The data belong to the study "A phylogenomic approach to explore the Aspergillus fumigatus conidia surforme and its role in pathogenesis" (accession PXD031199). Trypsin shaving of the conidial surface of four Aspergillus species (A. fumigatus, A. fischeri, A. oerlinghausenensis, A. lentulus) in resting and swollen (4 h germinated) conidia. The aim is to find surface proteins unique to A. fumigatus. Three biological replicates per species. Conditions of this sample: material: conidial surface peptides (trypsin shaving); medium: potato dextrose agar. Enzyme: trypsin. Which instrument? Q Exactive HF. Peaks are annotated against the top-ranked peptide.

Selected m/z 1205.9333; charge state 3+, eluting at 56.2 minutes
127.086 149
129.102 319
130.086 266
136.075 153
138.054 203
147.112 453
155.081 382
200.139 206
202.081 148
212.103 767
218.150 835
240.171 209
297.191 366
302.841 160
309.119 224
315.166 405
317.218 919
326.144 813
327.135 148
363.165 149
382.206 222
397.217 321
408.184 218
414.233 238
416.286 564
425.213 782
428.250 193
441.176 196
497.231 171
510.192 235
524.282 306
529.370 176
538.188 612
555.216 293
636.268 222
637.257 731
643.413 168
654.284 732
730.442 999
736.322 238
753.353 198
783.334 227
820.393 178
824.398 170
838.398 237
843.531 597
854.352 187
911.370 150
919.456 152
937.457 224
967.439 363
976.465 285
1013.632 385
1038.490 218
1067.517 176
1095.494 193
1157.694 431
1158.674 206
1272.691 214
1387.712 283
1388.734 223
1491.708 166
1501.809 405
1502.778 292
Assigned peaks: 147.112 y1, 218.150 y2, 317.218 y3, 416.286 y4, 529.370 y5, 643.413 y6, 730.442 y7, 843.531 y8, 1013.632 y10, 1157.694 y12, 1272.691 y13, 1501.809 y15, 327.135 b4, 441.176 b5, 555.216 b6, 654.284 b7, 753.353 b8, 824.398 b9, 937.457 b10, 1491.708 b16, 129.102 y1-H2O, 130.086 y1-NH3, 200.139 y2-H2O, 1387.712 y29-H2O^2, 309.119 b4-H2O, 538.188 b6-NH3, 636.268 b7-H2O, 637.257 b7-NH3, 736.322 b8-NH3, 919.456 b10-H2O, 976.465 b11-H2O, 202.081 a3, 127.086 internal-GP-CO, 155.081 internal-GP, 212.103 internal-PN, 315.166 internal-ISN, 326.144 internal-PNN, 382.206 internal-PGIN, 414.233 internal-SNLV, 425.213 internal-PNNV, 428.250 internal-IISN, 524.282 internal-PNNVV
Assignment: GGDPNNVVALGGHTDSVEAGPGINDDGSGIISNLVVAK (confidence 0.99)
Formula: C152H247N45O57
Precursor mass error: -0.9 ppm
Bond coverage: 20 of 37
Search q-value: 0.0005
Order taken from the database: G1-P4, G11-S16, V17-I23, N24-D25, G27-S28, G29-I30